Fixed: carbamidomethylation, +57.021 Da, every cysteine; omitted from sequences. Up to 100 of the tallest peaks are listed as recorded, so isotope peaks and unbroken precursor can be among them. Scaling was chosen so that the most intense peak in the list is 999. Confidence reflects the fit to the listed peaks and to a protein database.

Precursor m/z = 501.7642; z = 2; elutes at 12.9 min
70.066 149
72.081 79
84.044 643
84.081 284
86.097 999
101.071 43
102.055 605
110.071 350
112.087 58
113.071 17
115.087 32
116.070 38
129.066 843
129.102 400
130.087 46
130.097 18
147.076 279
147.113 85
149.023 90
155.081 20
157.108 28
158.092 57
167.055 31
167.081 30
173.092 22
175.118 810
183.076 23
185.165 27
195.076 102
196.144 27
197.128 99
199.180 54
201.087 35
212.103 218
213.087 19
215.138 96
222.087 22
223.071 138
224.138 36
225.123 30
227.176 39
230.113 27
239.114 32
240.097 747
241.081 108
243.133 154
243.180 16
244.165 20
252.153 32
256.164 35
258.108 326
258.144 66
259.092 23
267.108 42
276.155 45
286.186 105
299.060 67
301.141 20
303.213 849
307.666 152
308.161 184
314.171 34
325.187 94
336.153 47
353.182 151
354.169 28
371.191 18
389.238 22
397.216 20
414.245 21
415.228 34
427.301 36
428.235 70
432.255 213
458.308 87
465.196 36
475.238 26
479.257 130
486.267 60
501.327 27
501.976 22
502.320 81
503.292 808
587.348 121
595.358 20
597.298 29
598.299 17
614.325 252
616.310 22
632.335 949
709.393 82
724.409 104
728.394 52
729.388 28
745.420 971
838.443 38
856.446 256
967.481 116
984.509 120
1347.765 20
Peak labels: 84.044 -> imm E-H2O | 84.081 -> imm K-NH3 | 86.097 -> imm L/I | 101.071 -> imm Q | 102.055 -> a1 | 112.087 -> imm R-NH3 | 157.108 -> y1-H2O | 158.092 -> y1-NH3 | 173.092 -> internal EA-CO | 175.118 -> y1 | 183.076 -> internal EA-H2O | 201.087 -> internal EA | 215.138 -> internal LE-CO | 225.123 -> internal LE-H2O | 230.113 -> a2 | 240.097 -> b2-H2O | 241.081 -> b2-NH3 | 243.133 -> internal LE | 258.108 -> b2 | 258.144 -> internal EK | 286.186 -> y2-NH3 | 303.213 -> y2 | 307.666 -> y5-H2O++ | 308.161 -> y5-NH3++ | 314.171 -> internal LEA | 353.182 -> b3-H2O | 354.169 -> b3-NH3 | 371.191 -> b3 | 414.245 -> y3-H2O | 415.228 -> y3-NH3 | 428.235 -> y7-H2O++ | 432.255 -> y3 | 486.267 -> y4-NH3 | 614.325 -> y5-H2O | 632.335 -> y5 | 728.394 -> y6-NH3 | 745.420 -> y6 | 856.446 -> y7-NH3
Leading candidate: EQLEAEKR
Confidence: secure
Modifications: none
Monoisotopic mass: 1001.5142 Da
Matched intensity: 62%
Bond coverage: 5 of 7
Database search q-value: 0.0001
Neutral mass: 1001.514 Da

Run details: The sample was obtained from Schistosoma mansoni. The sample was digested using trypsin.